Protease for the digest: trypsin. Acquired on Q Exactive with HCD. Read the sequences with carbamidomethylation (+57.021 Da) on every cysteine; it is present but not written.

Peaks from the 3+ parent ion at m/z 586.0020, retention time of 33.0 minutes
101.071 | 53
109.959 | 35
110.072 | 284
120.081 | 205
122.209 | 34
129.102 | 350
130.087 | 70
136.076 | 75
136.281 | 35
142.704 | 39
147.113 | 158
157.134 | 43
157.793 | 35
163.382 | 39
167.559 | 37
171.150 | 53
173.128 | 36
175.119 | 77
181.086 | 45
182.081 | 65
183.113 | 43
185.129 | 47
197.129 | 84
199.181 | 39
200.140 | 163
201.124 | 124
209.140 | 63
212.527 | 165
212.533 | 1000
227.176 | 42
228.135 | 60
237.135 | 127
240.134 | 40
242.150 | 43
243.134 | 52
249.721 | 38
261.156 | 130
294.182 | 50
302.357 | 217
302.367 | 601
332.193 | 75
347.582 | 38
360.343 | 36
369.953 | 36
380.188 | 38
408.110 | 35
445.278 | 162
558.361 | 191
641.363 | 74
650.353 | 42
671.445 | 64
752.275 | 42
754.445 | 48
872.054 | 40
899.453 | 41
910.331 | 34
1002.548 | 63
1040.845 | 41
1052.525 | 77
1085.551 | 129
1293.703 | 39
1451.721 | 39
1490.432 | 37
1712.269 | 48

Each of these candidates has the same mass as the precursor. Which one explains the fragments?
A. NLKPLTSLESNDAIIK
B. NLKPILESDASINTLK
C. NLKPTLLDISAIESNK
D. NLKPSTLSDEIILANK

D, that is, NLKPSTLSDEIILANK.

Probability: 99%
Matched peaks: y1-H2O 129.102 | y5 558.361 | a2 200.140 | y4 445.278 | y1 147.113 | y2 261.156 | b10 1085.551 | y3 332.193 | b6 641.363 | y1-NH3 130.087 | y6 671.445 | y9 1002.548 | b2 228.135 | b7 754.445 | b12-H2O 1293.703